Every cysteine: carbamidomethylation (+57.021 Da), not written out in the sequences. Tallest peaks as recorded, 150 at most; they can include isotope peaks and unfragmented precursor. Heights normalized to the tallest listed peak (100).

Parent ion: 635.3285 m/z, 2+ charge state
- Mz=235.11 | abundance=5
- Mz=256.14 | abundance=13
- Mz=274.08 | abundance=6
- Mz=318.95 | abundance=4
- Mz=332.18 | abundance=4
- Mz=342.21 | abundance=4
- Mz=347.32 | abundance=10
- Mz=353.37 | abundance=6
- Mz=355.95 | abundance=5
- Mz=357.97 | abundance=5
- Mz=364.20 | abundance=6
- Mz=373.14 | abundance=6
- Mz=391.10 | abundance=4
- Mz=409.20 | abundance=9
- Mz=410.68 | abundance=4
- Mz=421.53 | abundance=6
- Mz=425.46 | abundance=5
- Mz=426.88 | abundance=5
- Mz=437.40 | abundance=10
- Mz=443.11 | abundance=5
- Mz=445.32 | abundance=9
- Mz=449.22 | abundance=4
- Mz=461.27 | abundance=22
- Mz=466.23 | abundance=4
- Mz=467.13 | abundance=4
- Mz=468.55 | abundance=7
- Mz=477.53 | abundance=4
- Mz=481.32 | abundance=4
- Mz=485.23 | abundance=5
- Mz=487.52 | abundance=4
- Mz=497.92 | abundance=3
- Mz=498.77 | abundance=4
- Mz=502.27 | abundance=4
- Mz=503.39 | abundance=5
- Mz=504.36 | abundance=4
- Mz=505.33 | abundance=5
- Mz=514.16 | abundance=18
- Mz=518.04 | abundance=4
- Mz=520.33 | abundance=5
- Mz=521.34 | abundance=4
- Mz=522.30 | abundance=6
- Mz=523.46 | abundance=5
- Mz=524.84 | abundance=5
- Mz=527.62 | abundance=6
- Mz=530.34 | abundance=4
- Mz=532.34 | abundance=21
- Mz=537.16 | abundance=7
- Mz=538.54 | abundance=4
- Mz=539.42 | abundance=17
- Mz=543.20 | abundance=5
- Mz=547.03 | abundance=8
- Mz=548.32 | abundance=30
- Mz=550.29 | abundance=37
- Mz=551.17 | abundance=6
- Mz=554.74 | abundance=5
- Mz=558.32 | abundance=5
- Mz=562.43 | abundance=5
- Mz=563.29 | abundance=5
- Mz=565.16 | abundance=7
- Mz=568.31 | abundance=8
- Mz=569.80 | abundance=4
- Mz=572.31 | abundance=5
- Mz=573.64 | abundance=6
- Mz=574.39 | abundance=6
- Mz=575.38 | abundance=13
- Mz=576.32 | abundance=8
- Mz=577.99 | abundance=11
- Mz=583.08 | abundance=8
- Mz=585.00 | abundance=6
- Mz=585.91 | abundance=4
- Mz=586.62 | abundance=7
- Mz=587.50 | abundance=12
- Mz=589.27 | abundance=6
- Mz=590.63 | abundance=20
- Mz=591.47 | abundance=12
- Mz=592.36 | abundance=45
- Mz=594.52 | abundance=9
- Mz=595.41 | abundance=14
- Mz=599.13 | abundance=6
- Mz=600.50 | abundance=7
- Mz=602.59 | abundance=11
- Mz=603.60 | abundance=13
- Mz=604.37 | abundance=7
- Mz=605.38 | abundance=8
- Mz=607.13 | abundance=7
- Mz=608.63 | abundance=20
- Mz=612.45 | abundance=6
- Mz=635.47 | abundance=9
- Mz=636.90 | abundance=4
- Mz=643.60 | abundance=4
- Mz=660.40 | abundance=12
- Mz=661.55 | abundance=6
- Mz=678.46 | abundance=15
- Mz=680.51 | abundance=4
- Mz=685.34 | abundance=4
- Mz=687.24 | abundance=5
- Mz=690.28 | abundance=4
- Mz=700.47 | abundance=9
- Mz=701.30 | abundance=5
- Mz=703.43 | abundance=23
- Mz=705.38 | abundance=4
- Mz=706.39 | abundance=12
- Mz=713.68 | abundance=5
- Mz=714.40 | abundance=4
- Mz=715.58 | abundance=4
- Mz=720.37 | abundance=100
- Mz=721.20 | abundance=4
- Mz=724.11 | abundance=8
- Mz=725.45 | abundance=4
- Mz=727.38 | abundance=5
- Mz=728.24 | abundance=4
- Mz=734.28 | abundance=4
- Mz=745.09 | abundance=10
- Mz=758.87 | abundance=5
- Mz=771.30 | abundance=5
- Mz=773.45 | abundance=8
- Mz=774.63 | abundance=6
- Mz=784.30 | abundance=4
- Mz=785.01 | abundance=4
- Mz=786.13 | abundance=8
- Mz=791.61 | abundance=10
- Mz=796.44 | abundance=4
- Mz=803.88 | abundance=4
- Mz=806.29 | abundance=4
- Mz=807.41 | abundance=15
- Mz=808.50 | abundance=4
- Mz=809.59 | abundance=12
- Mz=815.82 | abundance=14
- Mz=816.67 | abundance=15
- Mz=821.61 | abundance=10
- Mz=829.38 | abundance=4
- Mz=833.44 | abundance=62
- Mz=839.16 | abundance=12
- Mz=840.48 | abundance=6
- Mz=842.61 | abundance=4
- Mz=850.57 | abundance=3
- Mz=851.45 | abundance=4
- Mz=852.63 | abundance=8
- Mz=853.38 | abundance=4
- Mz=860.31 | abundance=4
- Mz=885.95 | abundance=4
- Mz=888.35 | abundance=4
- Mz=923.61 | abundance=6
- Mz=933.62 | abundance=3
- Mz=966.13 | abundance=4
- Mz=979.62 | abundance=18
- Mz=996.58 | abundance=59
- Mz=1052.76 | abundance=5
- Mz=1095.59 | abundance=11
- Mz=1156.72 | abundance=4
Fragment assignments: 347.32 = y3, 461.27 = y4, 592.36 = y5, 720.37 = y6, 833.44 = y7, 996.58 = y8, 1095.59 = y9, 548.32 = y9(2+), 274.08 = b3, 550.29 = b5, 678.46 = b6, 256.14 = b3-H2O, 532.34 = b5-H2O, 660.40 = b6-H2O, 409.20 = a4, 551.17 = b5 M+1, 661.55 = b6-H2O M+1, 721.20 = y6 M+1
Candidate sequences:
  SSVYLQMNSLK, probability 99%
PTMs: none; Elemental formula: C55H92N14O18S; Calculated monoisotopic mass: 1268.6435 Da; Error: -0.8 ppm; Explained intensity: 35%; Bonds covered: 7 of 10; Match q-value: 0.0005; Residues whose order the peaks leave open: S9-K11

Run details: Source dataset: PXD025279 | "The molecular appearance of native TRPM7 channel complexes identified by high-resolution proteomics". The proteins had been digested by trypsin. The instrument used was LTQ Orbitrap Elite. Fragment tolerance: 0.5 m/z.